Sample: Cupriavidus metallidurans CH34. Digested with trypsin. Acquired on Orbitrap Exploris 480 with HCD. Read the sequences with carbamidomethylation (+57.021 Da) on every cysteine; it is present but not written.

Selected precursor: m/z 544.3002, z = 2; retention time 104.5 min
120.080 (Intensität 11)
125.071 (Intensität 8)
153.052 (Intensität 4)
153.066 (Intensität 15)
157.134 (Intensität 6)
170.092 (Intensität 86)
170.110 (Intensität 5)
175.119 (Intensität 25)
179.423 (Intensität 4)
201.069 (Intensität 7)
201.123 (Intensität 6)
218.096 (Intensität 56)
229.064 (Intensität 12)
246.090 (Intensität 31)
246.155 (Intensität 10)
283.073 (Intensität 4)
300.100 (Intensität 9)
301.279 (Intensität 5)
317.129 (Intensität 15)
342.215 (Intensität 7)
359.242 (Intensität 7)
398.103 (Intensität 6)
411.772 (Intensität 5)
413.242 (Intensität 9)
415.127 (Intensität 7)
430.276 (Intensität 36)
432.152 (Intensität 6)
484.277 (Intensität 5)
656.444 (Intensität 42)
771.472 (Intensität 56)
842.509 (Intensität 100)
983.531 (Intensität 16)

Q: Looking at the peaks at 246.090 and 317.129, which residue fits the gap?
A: The residue mass of alanine (A) is 71.037, which matches the gap of 71.039.

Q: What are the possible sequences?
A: NMADLIALAR
Confidence: very high, 99%
Lower-ranked matches: none

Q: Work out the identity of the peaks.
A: 842.509 y8, 218.096 a2, 771.472 y7, 656.444 y6, 430.276 y4, 246.090 b2, 175.119 y1, 317.129 b3, 229.064 b2-NH3, 246.155 y2, 413.242 y8-NH3^2, 300.100 b3-NH3, 359.242 y3, 342.215 y3-NH3, 415.127 b4-NH3, 432.152 b4